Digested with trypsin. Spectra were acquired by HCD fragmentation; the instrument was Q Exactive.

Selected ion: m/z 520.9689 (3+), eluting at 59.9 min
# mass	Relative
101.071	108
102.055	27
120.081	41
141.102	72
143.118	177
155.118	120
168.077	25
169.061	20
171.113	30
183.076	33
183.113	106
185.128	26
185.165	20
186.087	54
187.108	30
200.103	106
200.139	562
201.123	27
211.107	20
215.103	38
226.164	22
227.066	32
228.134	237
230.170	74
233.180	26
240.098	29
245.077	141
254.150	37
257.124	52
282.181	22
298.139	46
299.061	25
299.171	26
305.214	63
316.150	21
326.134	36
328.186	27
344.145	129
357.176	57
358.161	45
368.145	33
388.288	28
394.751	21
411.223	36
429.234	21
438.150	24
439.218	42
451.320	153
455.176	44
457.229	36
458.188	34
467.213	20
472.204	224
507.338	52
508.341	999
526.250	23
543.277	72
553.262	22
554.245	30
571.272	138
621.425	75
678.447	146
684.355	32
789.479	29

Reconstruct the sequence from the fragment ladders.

The 3+ precursor ion, m/z 520.9689, has neutral mass 1559.885 Da.

From the C-terminus, the y series, with water plus one proton (19.018) as its origin:
y1 451.320: +432.302 = K(+304.21)
y2 508.341: +57.021 = G
y3 621.425: +113.084 = L/I
y4 678.447: +57.022 = G
From the last y ion up to MH+: 882.45 = a stretch that the mass alone does not identify

b series | from N-terminus | start H+ (1.007):
b2 228.134: +227.127 = possibly A + R, or L/I + N, or Q + V (order not shown)
b3 357.176: +129.042 = E
b4 472.204: +115.028 = D
b5 571.272: +99.068 = V
b6 684.355: +113.083 = L/I

The complement of y 678.447 lies 199.10 from b 684.355: possibly A + Q (order not shown)

These steps get as far as (227.127 Da)EDVL(199.10 Da)GLGK(+304.21), leaving the gaps open. I and L are not distinguished.

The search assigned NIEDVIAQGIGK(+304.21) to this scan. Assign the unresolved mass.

Gap 227.127 -> NI (227.127)
Gap 199.10 -> AQ (199.096)
Total: 1559.884 Da calculated, 1559.885 Da from the precursor.

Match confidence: 99%
Peak annotations:
m/z 508.341: y2
m/z 200.139: a2
m/z 228.134: b2
m/z 472.204: b4
m/z 143.118: int. GI-28
m/z 451.320: y1
m/z 678.447: y4
m/z 245.077: int. ED
m/z 571.272: b5
m/z 344.145: int. EDV
m/z 101.071: imm Q
m/z 200.103: int. AQ
m/z 621.425: y3
m/z 543.277: a5
m/z 305.214: intact tag
m/z 357.176: b3
m/z 186.087: int. QG
m/z 257.124: int. AQG
m/z 358.161: int. IED
m/z 455.176: b4-17
m/z 215.103: int. DV
m/z 326.134: int. EDV-18
m/z 457.229: int. IEDV
m/z 684.355: b6
m/z 227.066: int. ED-18
m/z 171.113: int. GI
m/z 187.108: int. DV-28
m/z 554.245: b5-17
m/z 789.479: y5-17
m/z 102.055: imm E
m/z 328.186: int. DVI
m/z 299.171: int. QGI
m/z 185.128: int. IA
m/z 553.262: b5-18
m/z 226.164: y1^2
m/z 211.107: b2-17